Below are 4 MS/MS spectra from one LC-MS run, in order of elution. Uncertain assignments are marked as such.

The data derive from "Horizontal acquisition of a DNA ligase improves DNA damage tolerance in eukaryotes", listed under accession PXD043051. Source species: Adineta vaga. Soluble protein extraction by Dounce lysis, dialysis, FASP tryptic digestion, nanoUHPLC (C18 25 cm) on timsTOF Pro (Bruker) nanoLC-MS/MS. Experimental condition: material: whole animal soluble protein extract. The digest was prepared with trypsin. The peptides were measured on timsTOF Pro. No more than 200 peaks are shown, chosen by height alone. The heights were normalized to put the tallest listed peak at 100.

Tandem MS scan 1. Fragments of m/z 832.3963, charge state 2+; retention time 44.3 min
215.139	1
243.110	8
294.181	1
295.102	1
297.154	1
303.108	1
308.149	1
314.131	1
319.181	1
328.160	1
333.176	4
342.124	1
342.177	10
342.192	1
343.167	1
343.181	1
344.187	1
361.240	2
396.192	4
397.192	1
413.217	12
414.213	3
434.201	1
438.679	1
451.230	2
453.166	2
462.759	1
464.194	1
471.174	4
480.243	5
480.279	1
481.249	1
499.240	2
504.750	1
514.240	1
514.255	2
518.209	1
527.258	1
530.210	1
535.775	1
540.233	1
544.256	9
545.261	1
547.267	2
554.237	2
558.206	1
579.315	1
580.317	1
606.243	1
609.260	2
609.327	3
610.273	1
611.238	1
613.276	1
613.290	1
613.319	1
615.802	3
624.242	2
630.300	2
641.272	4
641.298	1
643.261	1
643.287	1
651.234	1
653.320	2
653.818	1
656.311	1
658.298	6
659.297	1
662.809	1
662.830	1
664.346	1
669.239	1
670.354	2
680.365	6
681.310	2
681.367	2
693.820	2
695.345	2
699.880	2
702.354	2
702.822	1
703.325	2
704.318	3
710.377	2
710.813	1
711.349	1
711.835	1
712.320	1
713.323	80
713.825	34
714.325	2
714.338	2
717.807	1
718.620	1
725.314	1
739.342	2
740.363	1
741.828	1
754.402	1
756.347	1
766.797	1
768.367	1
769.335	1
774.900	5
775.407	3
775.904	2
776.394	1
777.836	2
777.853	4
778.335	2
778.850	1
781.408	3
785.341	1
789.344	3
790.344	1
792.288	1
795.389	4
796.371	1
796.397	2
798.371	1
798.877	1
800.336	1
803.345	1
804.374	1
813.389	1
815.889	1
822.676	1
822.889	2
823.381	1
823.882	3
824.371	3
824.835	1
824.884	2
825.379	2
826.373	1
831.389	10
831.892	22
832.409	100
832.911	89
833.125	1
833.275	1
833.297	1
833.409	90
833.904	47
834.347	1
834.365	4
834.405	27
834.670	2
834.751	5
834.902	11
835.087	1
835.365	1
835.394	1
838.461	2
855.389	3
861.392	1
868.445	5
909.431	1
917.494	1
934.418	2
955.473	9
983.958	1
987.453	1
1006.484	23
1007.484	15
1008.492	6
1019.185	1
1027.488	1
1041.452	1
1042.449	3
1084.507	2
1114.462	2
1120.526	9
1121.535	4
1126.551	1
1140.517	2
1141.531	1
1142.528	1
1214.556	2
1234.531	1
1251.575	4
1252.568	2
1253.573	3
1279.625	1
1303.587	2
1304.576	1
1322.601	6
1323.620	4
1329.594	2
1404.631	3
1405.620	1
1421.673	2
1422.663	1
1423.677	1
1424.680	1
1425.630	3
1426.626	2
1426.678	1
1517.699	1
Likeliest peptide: NQVAMNPNN(+0.98)TVFDAK (95%)
Mods: deamidation on N9 | Formula: C70H110N20O25S | Calculated monoisotopic mass: 1662.7672 Da | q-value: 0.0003
Identified fragments: b2 at 243.110 | y3 at 333.176 | b3 at 342.177 | b3 iso1 at 343.181 | b4-17 at 396.192 | b4-17 iso1 at 397.192 | b4 at 413.217 | y4 at 480.243 | y4 iso1 at 481.249 | b5 at 544.256 | b5 iso1 at 545.261 | y5 at 579.315 | a6 at 630.300 | b6-17 at 641.272 | b6 at 658.298 | b6 iso1 at 659.297 | y6 at 680.365 | y6 iso1 at 681.367 | y13-17(2+) at 702.822 | y13-17(2+) iso1 at 703.325 | y13(2+) at 711.349 | y7 at 795.389 | y7 iso1 at 796.397 | precursor-17(2+) at 823.882 | y8 at 909.431 | y9 at 1006.484 | y9 iso1 at 1007.484 | y9 iso2 at 1008.492 | y10 at 1120.526 | y10 iso1 at 1121.535 | y11-17 at 1234.531 | y11 at 1251.575 | y11 iso1 at 1252.568 | y11 iso2 at 1253.573 | y12 at 1322.601 | y13-17 at 1404.631 | y13 at 1421.673

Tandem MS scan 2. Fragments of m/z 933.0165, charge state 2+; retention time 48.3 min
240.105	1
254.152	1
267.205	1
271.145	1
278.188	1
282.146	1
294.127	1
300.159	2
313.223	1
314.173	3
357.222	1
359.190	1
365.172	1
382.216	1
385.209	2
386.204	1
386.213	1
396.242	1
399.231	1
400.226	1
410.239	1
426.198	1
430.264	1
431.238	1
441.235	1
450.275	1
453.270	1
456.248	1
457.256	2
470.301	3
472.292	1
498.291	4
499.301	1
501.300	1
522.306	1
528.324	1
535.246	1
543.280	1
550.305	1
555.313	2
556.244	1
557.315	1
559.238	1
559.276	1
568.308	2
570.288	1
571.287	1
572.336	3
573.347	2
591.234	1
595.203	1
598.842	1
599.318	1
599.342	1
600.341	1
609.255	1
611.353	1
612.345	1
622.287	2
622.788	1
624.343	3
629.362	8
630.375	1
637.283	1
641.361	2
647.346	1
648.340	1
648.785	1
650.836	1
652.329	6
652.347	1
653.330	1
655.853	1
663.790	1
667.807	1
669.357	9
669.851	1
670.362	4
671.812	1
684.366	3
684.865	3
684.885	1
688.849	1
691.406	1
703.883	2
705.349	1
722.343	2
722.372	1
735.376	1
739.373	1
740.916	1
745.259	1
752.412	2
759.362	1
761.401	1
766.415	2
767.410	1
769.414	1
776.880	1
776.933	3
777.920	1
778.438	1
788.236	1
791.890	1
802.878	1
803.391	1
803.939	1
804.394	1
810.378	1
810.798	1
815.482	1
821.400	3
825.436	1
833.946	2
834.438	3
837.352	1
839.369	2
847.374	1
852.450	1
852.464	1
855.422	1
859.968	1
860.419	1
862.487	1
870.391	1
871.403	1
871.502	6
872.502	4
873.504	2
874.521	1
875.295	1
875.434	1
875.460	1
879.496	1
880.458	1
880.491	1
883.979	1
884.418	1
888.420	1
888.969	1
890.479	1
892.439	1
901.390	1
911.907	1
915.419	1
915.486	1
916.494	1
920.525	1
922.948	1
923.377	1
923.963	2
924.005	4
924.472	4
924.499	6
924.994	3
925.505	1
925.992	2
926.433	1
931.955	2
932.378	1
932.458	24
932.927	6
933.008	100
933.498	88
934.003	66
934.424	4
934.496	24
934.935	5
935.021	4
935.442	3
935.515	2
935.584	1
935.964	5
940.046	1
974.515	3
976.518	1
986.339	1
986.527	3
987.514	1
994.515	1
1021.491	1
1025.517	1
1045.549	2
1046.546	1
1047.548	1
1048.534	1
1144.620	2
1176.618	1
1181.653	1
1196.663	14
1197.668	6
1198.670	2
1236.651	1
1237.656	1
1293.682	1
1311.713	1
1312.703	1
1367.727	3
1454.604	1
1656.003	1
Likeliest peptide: VVDALGNPIDGK(+57.02)GPLNTK (70%)
Identified fragments: b3 at 314.173 | b4 at 385.209 | b4 iso1 at 386.213 | b5 at 498.291 | y10(2+) at 550.305 | b6 at 555.313 | internal-PIDGK(+57.02) at 568.308 | y5 at 572.336 | y11(2+) at 598.842 | y11(2+) iso1 at 599.342 | y6-18 at 611.353 | y6-17 at 612.345 | y6 at 629.362 | a7 at 641.361 | b13(2+) at 647.346 | b7-17 at 652.329 | b7-17 iso1 at 653.330 | y12(2+) at 655.853 | b7 at 669.357 | b7 iso1 at 670.362 | y13(2+) at 684.366 | y13(2+) iso1 at 684.865 | y14(2+) at 740.916 | b15(2+) at 752.412 | b8 at 766.415 | y16-17(2+) at 825.436 | y16(2+) at 833.946 | b17(2+) at 859.968 | y8 at 871.502 | y8 iso1 at 872.502 | y8 iso2 at 873.504 | b9 at 879.496 | precursor-18(2+) at 924.005 | precursor-17(2+) at 924.499 | precursor-17(2+) iso1 at 924.994 | precursor(2+) at 933.008 | b10-18 at 976.518 | y9 at 986.527 | b10 at 994.515 | y11 at 1196.663 | y11 iso1 at 1197.668 | y11 iso2 at 1198.670 | b12 at 1236.651 | b12 iso1 at 1237.656 | b13 at 1293.682 | y13 at 1367.727

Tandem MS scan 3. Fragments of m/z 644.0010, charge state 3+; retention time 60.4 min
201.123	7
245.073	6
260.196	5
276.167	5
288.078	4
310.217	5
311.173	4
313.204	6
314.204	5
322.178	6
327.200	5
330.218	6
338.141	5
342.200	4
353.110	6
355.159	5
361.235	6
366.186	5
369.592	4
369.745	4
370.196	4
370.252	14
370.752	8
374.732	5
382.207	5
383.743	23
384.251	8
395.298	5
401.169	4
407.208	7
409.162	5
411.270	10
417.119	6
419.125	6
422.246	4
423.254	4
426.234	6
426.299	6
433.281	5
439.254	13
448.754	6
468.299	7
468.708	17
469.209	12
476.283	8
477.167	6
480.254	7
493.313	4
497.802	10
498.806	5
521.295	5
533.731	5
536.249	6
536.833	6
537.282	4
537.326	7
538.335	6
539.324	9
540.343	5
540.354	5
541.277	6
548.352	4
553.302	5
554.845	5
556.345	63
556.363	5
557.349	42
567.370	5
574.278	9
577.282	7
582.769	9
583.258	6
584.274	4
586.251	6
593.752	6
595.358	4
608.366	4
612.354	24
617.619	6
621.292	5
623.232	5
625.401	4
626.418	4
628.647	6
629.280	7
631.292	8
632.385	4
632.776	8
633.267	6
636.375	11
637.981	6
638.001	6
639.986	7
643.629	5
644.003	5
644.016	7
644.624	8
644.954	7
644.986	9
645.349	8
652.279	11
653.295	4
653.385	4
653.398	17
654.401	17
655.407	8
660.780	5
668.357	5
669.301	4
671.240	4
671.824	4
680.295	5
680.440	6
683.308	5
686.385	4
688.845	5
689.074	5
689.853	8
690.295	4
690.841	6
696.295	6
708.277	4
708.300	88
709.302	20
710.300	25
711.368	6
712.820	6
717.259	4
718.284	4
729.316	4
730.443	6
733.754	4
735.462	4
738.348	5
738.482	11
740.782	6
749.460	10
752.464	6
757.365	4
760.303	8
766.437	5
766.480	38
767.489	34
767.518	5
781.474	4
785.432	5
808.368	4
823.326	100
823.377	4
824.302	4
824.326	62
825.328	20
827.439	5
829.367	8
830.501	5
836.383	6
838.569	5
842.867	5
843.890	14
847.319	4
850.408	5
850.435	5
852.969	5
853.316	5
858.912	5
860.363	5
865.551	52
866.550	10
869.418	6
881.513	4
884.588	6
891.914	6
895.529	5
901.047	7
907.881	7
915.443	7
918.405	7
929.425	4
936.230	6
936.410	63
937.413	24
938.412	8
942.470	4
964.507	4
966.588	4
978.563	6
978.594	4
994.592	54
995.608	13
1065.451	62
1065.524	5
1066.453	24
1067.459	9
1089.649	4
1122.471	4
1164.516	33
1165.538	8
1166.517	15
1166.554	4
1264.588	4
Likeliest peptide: unassigned

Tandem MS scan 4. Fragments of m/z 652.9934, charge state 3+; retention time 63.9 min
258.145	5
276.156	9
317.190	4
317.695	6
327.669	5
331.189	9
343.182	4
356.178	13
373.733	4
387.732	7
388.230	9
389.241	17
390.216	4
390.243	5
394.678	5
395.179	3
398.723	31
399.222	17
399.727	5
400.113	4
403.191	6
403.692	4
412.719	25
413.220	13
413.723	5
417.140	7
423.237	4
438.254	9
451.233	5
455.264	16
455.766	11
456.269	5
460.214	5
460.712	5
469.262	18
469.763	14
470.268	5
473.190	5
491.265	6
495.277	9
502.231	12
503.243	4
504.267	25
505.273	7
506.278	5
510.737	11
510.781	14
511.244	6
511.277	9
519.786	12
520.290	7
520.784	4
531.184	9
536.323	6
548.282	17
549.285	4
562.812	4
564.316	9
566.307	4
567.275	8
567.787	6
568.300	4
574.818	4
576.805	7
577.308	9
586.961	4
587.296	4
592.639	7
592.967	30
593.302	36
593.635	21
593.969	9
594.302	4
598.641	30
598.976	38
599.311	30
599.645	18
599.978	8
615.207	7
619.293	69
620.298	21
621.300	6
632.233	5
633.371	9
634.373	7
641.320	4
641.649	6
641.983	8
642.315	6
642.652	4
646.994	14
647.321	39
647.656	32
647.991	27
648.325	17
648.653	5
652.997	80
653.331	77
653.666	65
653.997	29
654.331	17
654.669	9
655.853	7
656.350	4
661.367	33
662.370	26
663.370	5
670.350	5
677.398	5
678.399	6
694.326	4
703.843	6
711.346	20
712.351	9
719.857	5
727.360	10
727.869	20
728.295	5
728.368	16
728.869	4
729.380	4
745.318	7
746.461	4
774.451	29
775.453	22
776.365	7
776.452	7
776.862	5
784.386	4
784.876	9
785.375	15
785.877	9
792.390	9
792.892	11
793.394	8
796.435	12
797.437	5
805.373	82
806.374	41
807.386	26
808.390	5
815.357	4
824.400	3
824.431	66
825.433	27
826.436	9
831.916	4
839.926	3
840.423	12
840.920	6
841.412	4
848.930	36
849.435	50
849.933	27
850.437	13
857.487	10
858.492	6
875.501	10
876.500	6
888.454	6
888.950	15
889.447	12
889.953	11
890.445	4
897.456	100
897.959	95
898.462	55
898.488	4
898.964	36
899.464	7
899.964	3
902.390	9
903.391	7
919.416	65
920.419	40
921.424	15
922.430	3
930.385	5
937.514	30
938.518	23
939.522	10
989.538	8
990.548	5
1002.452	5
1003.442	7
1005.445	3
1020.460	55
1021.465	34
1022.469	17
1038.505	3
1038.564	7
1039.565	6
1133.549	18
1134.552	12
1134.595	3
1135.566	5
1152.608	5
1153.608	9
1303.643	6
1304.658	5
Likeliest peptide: YPIE(+14.02)HGIITNWDDIEK (55%)
Identified fragments: y2-18 at 258.145 | y2 at 276.156 | b5(2+) at 327.669 | b6(2+) at 356.178 | y3 at 389.241 | y3 iso1 at 390.243 | y6-17(2+) at 394.678 | y6-17(2+) iso1 at 395.179 | y6(2+) at 403.191 | y6(2+) iso1 at 403.692 | b7(2+) at 412.719 | b7(2+) iso1 at 413.220 | b7(2+) iso2 at 413.723 | internal-WDD at 417.140 | internal-IE(+14.02)HG at 451.233 | y7(2+) at 460.214 | y7(2+) iso1 at 460.712 | b8(2+) at 469.262 | b8(2+) iso1 at 469.763 | b8(2+) iso2 at 470.268 | internal-DDIE at 473.190 | internal-PIE(+14.02)H at 491.265 | y4 at 504.267 | y4 iso1 at 505.273 | y8(2+) at 510.737 | b9-18(2+) at 510.781 | y8(2+) iso1 at 511.244 | b9(2+) at 519.786 | b9(2+) iso1 at 520.290 | internal-NWDD at 531.184 | internal-PIE(+14.02)HG at 548.282 | internal-PIE(+14.02)HG iso1 at 549.285 | y9(2+) at 567.275 | b10-17(2+) at 568.300 | b10(2+) at 576.805 | b10(2+) iso1 at 577.308 | y15(3+) at 598.641 | y15(3+) iso1 at 598.976 | y15(3+) iso2 at 599.311 | y15(3+) iso3 at 599.645 | y5 at 619.293 | y5 iso1 at 620.298 | y5 iso2 at 621.300 | precursor-18(3+) at 646.994 | precursor-17(3+) at 647.321 | precursor-17(3+) iso1 at 647.656 | precursor-17(3+) iso2 at 647.991 | precursor-17(3+) iso3 at 648.325 | precursor(3+) at 652.997 | precursor(3+) iso1 at 653.331 | precursor(3+) iso2 at 653.666 | precursor(3+) iso3 at 653.997 | internal-PIE(+14.02)HGI at 661.367 | internal-PIE(+14.02)HGI iso1 at 662.370 | internal-PIE(+14.02)HGI iso2 at 663.370 | b6 at 711.346 | b6 iso1 at 712.351 | b12(2+) at 727.360 | b13-17(2+) at 776.365 | b13-17(2+) iso1 at 776.862 | b13(2+) at 784.876 | b13(2+) iso1 at 785.375 | b13(2+) iso2 at 785.877 | y13(2+) at 792.390 | y13(2+) iso1 at 792.892 | y13(2+) iso2 at 793.394 | a7 at 796.435 | a7 iso1 at 797.437 | y6 at 805.373 | y6 iso1 at 806.374 | b7 at 824.431 | b7 iso1 at 825.433 | b7 iso2 at 826.436 | y14-18(2+) at 839.926 | y14-17(2+) at 840.423 | y14-17(2+) iso1 at 840.920 | y14(2+) at 848.930 | y14(2+) iso1 at 849.435 | y14(2+) iso2 at 849.933 | y14(2+) iso3 at 850.437 | y15-18(2+) at 888.454 | y15-17(2+) at 888.950 | y15-17(2+) iso1 at 889.447 | y15-17(2+) iso2 at 889.953 | y15(2+) at 897.456 | y15(2+) iso1 at 897.959 | y15(2+) iso2 at 898.462 | y15(2+) iso3 at 898.964 | y7-17 at 902.390 | y7-17 iso1 at 903.391 | y7 at 919.416 | y7 iso1 at 920.419 | y7 iso2 at 921.424 | y7 iso3 at 922.430 | b8 at 937.514 | b8 iso1 at 938.518 | b8 iso2 at 939.522 | y8-18 at 1002.452 | y8-17 at 1003.442 | y8 at 1020.460 | y8 iso1 at 1021.465 | y8 iso2 at 1022.469 | b9 at 1038.564 | b9 iso1 at 1039.565 | y9 at 1133.549 | y9 iso1 at 1134.552 | b10-18 at 1134.595 | b10 at 1152.608 | y11 at 1303.643 | y11 iso1 at 1304.658